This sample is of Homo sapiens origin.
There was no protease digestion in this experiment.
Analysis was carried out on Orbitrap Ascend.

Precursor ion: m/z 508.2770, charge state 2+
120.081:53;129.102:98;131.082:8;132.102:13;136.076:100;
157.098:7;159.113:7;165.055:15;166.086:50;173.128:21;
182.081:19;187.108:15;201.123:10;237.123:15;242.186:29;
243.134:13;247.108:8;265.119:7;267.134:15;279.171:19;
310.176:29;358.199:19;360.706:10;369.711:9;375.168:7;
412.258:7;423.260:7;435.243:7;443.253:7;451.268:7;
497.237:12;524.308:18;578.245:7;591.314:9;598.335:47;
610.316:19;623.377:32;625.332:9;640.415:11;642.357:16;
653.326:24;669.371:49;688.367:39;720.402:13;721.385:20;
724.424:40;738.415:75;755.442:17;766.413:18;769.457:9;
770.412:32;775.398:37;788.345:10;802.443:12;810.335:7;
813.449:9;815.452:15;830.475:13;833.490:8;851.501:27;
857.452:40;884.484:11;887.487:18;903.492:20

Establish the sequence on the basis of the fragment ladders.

The 2+ precursor at m/z 508.2770 corresponds to a neutral mass of 1014.539 Da.

The y ions, taken from the C-terminus, build up from water plus a proton (19.018):
y1 182.081: +163.063 = Y
y2 310.176: +128.095 = K
y3 423.260: +113.084 = L/I
y4 524.308: +101.048 = T
y5 623.377: +99.069 = V
y6 724.424: +101.047 = T
y7 887.487: +163.063 = Y
MH+ exceeds the last y ion by 128.06, corresponding to tentatively Q, or A + G, order unknown

Result: [128.06 Da]YTVTLKY, incomplete where a mass is shown. I and L are not distinguished.

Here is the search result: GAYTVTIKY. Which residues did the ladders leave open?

GA weighs 128.059, for the gap of 128.06.
Calculated mass 1014.539 Da; observed 1014.539 Da.

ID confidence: 0.99
Peak identities: 136.076: imm Y, 182.081: y1, 310.176: y2, 375.168: b4-H2O, 423.260: y3, 435.243: y7-H2O^2+, 524.308: y4, 623.377: y5, 688.367: b7-H2O, 724.424: y6, 887.487: y7
Probable co-eluting peptide: IKSPPSQLF, 2+, precursor 508.79. Ions: 166.086: y1, 242.186: b2, 279.171: y2, 591.314: y5, 738.415: b7, 775.398: y7, 851.501: b8, 903.492: y8